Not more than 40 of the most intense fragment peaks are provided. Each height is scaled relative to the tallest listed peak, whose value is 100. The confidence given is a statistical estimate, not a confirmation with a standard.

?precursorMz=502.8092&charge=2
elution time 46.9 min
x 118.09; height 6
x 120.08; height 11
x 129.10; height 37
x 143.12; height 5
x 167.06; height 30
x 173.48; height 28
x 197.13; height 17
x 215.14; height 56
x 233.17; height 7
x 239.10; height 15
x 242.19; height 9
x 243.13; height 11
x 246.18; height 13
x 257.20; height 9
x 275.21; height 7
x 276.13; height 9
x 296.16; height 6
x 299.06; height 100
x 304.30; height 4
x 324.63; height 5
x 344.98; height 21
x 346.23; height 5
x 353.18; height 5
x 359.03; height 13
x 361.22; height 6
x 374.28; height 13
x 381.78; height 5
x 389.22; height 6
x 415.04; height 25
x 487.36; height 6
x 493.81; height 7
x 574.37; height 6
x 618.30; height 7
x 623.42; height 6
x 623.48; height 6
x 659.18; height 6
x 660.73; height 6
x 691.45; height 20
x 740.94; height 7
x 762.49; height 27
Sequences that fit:
1) ELAGFIKKV 99%
Modifications: none | Monoisotopic mass: 1003.6066 Da | Backbone bonds with an ion: 6 of 8 | Taxon: Homo sapiens
Peaks accounted for: 118.09 y1, 246.18 y2, 374.28 y3, 487.36 y4, 691.45 y6, 346.23 y6^2, 762.49 y7, 243.13 b2, 296.16 b3-H2O, 353.18 b4-H2O, 215.14 a2, 493.81 precursor-H2O^2, 276.13 int AGF, 389.22 int LAGF, 120.08 F immonium

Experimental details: The sample comes from Homo sapiens. Which protease was used? None; the peptides were measured undigested. Instrument = Orbitrap Fusion.